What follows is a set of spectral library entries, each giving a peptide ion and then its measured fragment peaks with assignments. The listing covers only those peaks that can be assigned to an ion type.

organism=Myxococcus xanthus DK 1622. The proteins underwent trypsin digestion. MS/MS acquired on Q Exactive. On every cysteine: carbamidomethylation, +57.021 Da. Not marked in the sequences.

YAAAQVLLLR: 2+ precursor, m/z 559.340
84.04 5 (imm. Q-NH3); 86.10 44 (imm. L/I); 101.07 10 (imm. Q); 112.09 2 (imm. R-NH3); 115.09 7 (internal AA-CO); 136.08 100 (imm. Y); 143.08 11 (internal AA); 158.09 3 (y1-NH3+); 175.12 28 (y1+); 199.18 2 (internal LL-CO)
200.10 7 (internal AQ); 207.11 69 (a2+); 214.12 3 (internal AAA); 227.18 2 (internal LL); 235.11 69 (b2+); 271.14 6 (internal AAQ); 271.18 2 (y2-NH3+); 288.20 8 (y2+); 299.17 3 (internal AQV); 306.14 29 (b3+)
349.19 2 (a4+); 370.21 2 (internal AAQV); 377.18 5 (b4+); 401.29 10 (y3+); 514.37 20 (y4+); 613.44 26 (y5+); 724.47 5 (y6-NH3+); 741.50 27 (y6+); 812.53 28 (y7+); 866.55 2 (y8-NH3+)
883.57 52 (y8+); 954.61 17 (y9+)
Conf.: high, 99%

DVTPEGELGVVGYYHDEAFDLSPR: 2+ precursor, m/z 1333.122
187.11 17 (a2+); 199.11 5 (internal TP); 215.10 23 (b2+); 227.10 21 (internal PE); 255.14 5 (y2-NH3+); 272.17 24 (y2+); 284.12 16 (internal PEG); 316.15 13 (b3+); 359.20 27 (y3+); 385.17 4 (internal TPEG)
413.17 41 (internal PEGE); 472.29 84 (y4+); 526.25 21 (internal PEGEL); 583.27 13 (internal PEGELG); 587.32 18 (y5+); 728.31 16 (b7+); 734.38 14 (y6+); 805.42 19 (y7+); 823.38 12 (b8-H2O+); 834.88 4 (y14++)
841.39 11 (b8+); 898.41 21 (b9+); 912.93 10 (y16++); 934.46 28 (y8+); 969.48 16 (y17++); 979.47 6 (b10-H2O+); 997.47 22 (b10+); 1033.99 4 (y18++); 1049.48 21 (y9+); 1062.51 13 (y19++)
1096.56 12 (b11+); 1175.55 42 (y21++); 1186.55 38 (y10+); 1226.08 6 (y22++); 1275.61 6 (y23++); 1324.63 6 (prec-NH3++); 1349.61 44 (y11+); 1512.68 22 (y12+); 1569.69 100 (y13+); 1668.77 96 (y14+)
1731.80 5 (b16+); 1767.84 18 (y15+); 1824.85 63 (y16+); 2124.01 6 (y19+); 2125.00 10 (y19+ isotope); 2193.93 14 (b20+); 2350.08 14 (y21+)
Conf.: high, 99%

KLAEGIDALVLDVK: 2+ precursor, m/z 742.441
129.10 100 (y1-H2O+); 130.09 13 (y1-NH3+); 147.11 27 (y1+); 171.11 6 (internal GI); 185.13 5 (internal LA); 185.16 4 (internal LV-CO); 213.16 4 (internal LV); 224.18 7 (b2-H2O+); 225.16 4 (b2-NH3+); 228.17 4 (y2-H2O+)
242.19 9 (b2+); 246.18 43 (y2+); 295.21 4 (b3-H2O+); 313.22 6 (b3+); 328.19 5 (internal VLD); 361.21 11 (y3+); 399.22 4 (internal DALV); 442.27 7 (b4+); 474.29 14 (y4+); 573.36 8 (y5+)
612.37 6 (b6+); 727.40 7 (b7+); 757.48 9 (y7+); 798.43 9 (b8+); 872.51 11 (y8+); 911.52 16 (b9+); 1010.59 12 (b10+); 1042.61 14 (y10+); 1123.67 4 (b11+); 1171.65 11 (y11+)
1238.70 18 (b12+); 1242.70 27 (y12+); 1355.78 10 (y13+)
Conf.: high, 99%

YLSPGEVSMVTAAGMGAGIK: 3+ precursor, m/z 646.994
136.08 96 (imm. Y); 147.11 35 (y1+); 249.16 79 (a2+); 277.15 50 (b2+); 284.12 25 (internal PGE); 317.22 18 (y3+); 364.19 21 (b3+); 371.15 15 (internal SPGE); 383.19 30 (internal PGEV); 445.28 31 (y5+)
470.22 23 (internal PGEVS); 576.32 21 (y6+); 633.34 100 (y7+); 704.38 86 (y8+); 746.38 100 (b7+); 775.41 53 (y9+); 815.39 18 (b8-H2O+); 876.46 69 (y10+); 964.44 18 (b9+); 975.52 15 (y11+)
Conf.: high, 99%